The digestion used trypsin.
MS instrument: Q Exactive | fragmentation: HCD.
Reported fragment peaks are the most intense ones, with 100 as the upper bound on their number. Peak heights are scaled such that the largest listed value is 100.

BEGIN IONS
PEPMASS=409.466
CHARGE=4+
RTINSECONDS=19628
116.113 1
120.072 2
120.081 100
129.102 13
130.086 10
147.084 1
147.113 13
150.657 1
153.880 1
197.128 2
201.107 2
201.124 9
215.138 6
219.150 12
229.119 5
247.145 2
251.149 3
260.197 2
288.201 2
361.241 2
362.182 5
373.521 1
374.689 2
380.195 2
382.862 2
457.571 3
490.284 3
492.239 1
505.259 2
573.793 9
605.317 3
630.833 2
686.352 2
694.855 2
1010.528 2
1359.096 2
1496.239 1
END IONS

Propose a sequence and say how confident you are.
FVEIHFEKDETIK
Posterior probability: 99%

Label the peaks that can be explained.
imm F = 120.081 | y1 = 147.113 | y1-H2O = 129.102 | a2 = 219.150 | y1-NH3 = 130.086 | y9²⁺ = 573.793 | int VE-CO = 201.124 | int TI = 215.138 | int VE = 229.119 | int EIH-H2O = 362.182 | int IH = 251.149 | y4 = 490.284 | y5 = 605.317 | y9³⁺ = 382.862 | int TI-H2O = 197.128 | y2 = 260.197 | b2 = 247.145 | y11²⁺ = 694.855 | y8²⁺ = 505.259 | y11-NH3²⁺ = 686.352 | y3 = 361.241 | int EIH = 380.195

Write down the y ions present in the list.
y1, y2, y3, y4, y5, y8, y9 and y11.

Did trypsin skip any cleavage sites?
Yes; the enzyme missed 1, after K8.